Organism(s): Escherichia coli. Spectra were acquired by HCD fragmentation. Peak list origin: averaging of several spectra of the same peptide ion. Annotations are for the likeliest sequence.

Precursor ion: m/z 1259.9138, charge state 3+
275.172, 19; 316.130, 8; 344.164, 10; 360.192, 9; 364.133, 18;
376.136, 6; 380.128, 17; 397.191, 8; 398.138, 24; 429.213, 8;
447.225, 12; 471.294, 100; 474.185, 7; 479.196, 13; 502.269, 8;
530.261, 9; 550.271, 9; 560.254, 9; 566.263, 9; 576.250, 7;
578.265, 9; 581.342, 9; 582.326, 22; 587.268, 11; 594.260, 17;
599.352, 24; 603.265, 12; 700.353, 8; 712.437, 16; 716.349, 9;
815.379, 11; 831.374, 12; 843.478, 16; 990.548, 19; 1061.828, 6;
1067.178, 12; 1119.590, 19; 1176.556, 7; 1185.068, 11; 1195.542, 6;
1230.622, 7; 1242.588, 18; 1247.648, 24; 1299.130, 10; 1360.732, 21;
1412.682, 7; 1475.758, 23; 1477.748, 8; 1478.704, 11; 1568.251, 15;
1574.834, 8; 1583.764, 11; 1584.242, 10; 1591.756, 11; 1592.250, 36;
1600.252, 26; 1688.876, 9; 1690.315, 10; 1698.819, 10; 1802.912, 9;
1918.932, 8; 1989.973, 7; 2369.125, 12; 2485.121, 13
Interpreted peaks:
275.172 y_3 +GAK
471.294 y_5 +PV
599.352 y_6 +Q
712.437 y_7 +I
843.478 y_8 +M
990.548 y_9 +F
1119.590 y_10 +E
1247.648 y_11 +Q
1360.732 y_12 +I
1475.758 y_13 +D
1574.834 y_14 +V
1688.876 y_15 +N
1802.912 y_16 +N
2369.125 y_22
1185.068 y_22²⁺
1242.588 y_23²⁺ +N(deam)
1299.130 y_24²⁺ +I
1478.704 y_27²⁺ +MN(deam)I
398.138 b_3 +YSM(ox)
594.260 b_5 +PV
582.326 y_6-NH3
1230.622 y_11-NH3
1176.556 y_22-NH3²⁺
1584.242 y_29-NH3²⁺
380.128 b_3-H2O
530.261 b_5-CH4SO
576.250 b_5-H2O
566.263 a_5
344.164 int M(ox)PV
Putative IDs:
1. YSM(ox)PVPMMN(deam)IIN(deam)GGEHADNNVDIQEFMIQPVGAK (65%)
2. YSMPVPM(ox)MN(deam)IIN(deam)GGEHADNNVDIQEFMIQPVGAK (25%)
The site of the modification is ambiguous.